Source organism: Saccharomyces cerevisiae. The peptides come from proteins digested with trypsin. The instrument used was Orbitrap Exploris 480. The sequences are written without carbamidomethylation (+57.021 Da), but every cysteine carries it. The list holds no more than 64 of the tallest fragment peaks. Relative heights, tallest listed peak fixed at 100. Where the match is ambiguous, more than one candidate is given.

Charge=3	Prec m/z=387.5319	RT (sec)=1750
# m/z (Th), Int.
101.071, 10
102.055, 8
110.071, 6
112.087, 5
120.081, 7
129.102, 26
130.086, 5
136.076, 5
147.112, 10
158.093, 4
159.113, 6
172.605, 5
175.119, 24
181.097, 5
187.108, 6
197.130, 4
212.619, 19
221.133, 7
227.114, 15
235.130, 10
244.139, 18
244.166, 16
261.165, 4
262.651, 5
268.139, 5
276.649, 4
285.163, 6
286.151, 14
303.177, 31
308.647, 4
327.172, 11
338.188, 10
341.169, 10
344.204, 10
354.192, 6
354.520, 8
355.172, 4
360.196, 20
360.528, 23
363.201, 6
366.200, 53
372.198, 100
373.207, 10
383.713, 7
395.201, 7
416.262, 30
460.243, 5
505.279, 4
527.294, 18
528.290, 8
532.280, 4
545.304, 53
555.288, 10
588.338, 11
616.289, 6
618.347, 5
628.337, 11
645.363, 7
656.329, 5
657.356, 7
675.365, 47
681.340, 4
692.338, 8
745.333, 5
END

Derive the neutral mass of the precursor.
1159.574 Da = 3 × (m/z − 1.00728).

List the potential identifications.
1. SRQPM(+15.99)ELQR - 0.99

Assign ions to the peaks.
372.198 -> b3, 545.304 -> y4, 366.200 -> p-CH4SO^3, 303.177 -> y2, 416.262 -> y3, 175.119 -> y1, 244.139 -> b2, 527.294 -> y4-H2O, 227.114 -> b2-NH3, 286.151 -> y2-NH3, 628.337 -> y5-CH4SO, 235.130 -> b4^2, 344.204 -> a3, 101.071 -> immonium Q, 692.338 -> y5, 102.055 -> immonium E, 395.201 -> y6^2, 363.201 -> y6-CH4SO^2, 616.289 -> b5, 354.192 -> b3-H2O, 745.333 -> b6, 112.087 -> immonium R-NH3, 355.172 -> b3-NH3, 308.647 -> b5^2, 158.093 -> y1-NH3